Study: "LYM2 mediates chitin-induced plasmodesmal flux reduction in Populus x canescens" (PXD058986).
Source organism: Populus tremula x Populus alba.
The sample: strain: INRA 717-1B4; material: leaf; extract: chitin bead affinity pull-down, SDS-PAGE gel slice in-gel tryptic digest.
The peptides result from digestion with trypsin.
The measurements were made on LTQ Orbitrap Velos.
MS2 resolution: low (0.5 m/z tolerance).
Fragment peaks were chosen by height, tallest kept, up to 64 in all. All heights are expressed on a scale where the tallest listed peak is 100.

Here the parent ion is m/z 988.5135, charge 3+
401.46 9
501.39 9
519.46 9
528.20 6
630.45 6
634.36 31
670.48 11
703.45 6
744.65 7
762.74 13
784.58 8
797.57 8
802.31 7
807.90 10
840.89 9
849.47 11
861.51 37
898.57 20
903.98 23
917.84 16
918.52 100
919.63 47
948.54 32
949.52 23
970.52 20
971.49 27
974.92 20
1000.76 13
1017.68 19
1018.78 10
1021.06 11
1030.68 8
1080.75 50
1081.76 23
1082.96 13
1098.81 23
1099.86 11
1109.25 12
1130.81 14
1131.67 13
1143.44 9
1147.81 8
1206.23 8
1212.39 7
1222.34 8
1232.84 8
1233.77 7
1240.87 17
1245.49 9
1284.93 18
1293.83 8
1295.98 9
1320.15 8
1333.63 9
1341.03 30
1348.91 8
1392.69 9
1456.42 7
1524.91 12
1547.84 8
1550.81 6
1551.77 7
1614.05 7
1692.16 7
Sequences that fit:
1) [Carbamidomethyl]-LILSGELDSLPEQAFYLVGNIDEATAK: possible, 50%
2) LILSGE[Carbamidomethyl]LDSLPEQAFYLVGNIDEATAK: unlikely, 15%
3) another sequence or form: unlikely, 35%
The fragments leave the site open.
Peak labels for the first candidate: y5 519.46, y6 634.36, y8 861.51, y9 918.52, y10 1017.68, y11 1130.81, y12 1293.83, y21++ 1147.81, y22++ 1212.39, y23++ 1240.87, y25++ 1341.03, b6 670.48, b8 898.57, b10 1098.81, b14++ 762.74, b16++ 917.84, b20++ 1109.25, y5-H2O 501.39, b10-H2O 1080.75, y9 13C 919.63, y10 13C 1018.78, b10-H2O 13C 1081.76, b10 13C 1099.86